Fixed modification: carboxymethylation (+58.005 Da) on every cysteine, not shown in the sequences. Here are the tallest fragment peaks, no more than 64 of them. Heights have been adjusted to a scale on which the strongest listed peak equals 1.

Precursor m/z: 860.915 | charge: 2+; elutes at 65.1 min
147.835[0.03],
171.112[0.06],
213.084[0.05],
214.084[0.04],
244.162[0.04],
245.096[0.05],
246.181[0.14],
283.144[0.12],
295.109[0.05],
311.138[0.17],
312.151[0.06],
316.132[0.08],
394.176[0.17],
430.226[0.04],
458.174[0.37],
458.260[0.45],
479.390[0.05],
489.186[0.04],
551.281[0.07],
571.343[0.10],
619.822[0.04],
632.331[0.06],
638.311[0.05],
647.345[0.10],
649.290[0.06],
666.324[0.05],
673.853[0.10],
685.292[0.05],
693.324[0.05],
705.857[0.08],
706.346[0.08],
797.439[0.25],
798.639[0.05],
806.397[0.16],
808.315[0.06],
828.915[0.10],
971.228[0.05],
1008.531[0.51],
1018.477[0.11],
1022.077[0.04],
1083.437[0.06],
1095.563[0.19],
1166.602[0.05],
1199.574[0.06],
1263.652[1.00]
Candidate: YFM(+15.99)PASPNPELPDVK
Probability correct: 99%
Could also be: none
PTMs: oxidation on M3 | Elemental formula: C79H117N17O24S | Calculated monoisotopic mass: 1719.8178 Da | Explained intensity: 72% | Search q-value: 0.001 | Observed mass: 1719.815 Da | Termini: one end was not made by the enzyme
Ions assigned: 245.10 is internal M(+15.99)P, 246.18 is y2, 283.14 is a2, 295.11 is internal FM(+15.99), 311.14 is b2, 316.13 is internal M(+15.99)PA, 394.18 is b3-CH4SO, 458.17 is b3, 458.26 is y4, 551.28 is internal PNPEL, 571.34 is y5, 632.33 is y12 2+, 797.44 is y7, 828.92 is prec-CH4SO 2+, 1008.53 is y9, 1095.56 is y10, 1166.60 is y11, 1199.57 is b11-CH4SO, 1263.65 is y12

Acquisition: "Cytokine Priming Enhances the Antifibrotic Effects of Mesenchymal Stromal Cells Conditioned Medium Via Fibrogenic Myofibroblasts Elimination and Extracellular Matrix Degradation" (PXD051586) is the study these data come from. Origin (species): Homo sapiens. Digestion was done with trypsin. The instrument used was Orbitrap Fusion.